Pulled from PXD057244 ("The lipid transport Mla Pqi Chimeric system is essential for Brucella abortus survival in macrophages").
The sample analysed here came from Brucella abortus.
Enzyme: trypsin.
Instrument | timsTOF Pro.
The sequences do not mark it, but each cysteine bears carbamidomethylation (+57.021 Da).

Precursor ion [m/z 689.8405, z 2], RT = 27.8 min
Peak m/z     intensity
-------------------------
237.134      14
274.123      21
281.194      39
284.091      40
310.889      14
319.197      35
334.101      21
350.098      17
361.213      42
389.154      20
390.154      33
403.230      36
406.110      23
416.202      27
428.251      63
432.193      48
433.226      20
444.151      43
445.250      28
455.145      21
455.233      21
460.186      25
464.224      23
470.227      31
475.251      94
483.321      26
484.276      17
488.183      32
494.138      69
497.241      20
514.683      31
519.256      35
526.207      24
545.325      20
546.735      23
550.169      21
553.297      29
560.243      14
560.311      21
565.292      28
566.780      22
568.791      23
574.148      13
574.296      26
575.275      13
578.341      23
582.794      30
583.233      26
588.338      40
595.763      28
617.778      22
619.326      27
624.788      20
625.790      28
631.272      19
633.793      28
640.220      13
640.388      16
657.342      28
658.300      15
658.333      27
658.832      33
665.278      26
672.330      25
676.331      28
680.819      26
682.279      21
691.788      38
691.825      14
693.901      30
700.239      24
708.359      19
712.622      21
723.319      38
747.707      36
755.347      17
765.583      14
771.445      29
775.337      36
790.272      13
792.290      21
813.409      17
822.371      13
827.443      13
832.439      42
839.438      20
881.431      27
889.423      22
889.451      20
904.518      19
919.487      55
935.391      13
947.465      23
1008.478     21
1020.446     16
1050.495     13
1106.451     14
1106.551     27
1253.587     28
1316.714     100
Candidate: LCDAM[+15.9949]IAIAGEAK - 90%
PTMs: oxidation on M5; Mass error: +2.3 ppm; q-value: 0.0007; From protein: Glycine dehydrogenase (decarboxylating) (gcvP, P62920); Protein positions: 842-854; Taxon: Brucella abortus; Residues whose order the peaks leave open: L1-C2, M5-A7, A9-K13
Peak labels:
475.251 y5
919.487 y9
432.193 a4
588.338 y6
460.186 b4
274.123 b2
389.154 b3
624.788 y12-NH3++